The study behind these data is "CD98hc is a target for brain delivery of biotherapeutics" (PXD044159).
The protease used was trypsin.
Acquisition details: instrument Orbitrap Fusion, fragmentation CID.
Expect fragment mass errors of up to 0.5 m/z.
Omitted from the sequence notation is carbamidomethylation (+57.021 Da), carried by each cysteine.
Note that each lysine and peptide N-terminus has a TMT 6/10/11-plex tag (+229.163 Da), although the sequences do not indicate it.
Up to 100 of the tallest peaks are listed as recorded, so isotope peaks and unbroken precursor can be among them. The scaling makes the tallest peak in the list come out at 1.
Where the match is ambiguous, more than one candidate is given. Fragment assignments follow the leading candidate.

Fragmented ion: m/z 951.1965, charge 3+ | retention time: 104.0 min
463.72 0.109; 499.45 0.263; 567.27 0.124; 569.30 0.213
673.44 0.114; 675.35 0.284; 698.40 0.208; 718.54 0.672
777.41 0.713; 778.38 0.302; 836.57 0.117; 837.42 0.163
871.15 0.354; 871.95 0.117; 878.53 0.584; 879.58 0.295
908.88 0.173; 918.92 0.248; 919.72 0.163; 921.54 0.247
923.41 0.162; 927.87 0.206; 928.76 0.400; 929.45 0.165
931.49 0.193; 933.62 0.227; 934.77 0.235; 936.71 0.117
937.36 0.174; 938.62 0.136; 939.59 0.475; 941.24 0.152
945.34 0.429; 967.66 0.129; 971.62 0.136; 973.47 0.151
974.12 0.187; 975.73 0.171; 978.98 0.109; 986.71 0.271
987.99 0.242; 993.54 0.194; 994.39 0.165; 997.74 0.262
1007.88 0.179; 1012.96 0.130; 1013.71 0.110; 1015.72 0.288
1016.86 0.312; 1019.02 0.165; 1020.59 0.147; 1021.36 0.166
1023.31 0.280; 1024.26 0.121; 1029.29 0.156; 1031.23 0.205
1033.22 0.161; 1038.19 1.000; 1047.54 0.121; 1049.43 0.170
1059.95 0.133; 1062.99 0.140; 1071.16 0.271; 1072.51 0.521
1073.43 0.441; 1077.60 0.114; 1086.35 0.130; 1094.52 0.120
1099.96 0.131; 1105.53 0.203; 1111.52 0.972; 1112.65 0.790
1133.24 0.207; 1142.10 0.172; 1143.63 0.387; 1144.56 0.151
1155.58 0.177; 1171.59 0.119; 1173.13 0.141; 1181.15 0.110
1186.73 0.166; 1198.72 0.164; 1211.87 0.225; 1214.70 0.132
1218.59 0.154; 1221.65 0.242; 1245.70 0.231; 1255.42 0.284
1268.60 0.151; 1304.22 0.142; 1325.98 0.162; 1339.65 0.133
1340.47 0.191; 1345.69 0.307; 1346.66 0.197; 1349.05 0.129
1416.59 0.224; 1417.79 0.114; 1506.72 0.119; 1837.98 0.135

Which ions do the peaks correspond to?
567.27 -> y5, 777.41 -> y7 +PL, 878.53 -> y8 +T, 1015.72 -> y9 +H, 1072.51 -> y10 +G, 1143.63 -> y11 +A, 1345.69 -> y13 +TT, 673.44 -> y13^2, 1416.59 -> y14 +A, 871.15 -> y17^2 +PNL, 927.87 -> y18^2 +N, 1020.59 -> y20^2 +NA, 1142.10 -> y22^2 +EN, 1198.72 -> y23^2 +L, 1255.42 -> y24^2 +L, 569.30 -> b3 +LLL, 698.40 -> b4 +E, 1111.52 -> b8, 1506.72 -> b12, 1038.19 -> b18^2, 1211.87 -> b21^2 +PLH, 1094.52 -> b8-17, 718.54 -> b11^2 or y21^3, 918.92 -> b16^2 or y18-18^2, 1077.60 -> y21^2 or b19-18^2, 945.34 -> precursor-18^3, 778.38 -> y7+i, 879.58 -> y8+i, 1073.43 -> y10+i, 1112.65 -> b8+i, 1144.56 -> y11+i, 1346.66 -> y13+i

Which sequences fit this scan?
LLLENNANPNLATTAGHTPLHIAAR (prob. 0.99)

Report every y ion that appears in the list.
y5, y7, y8, y9, y10, y11, y13, y14, y17, y18, y20, y22, y23 and y24.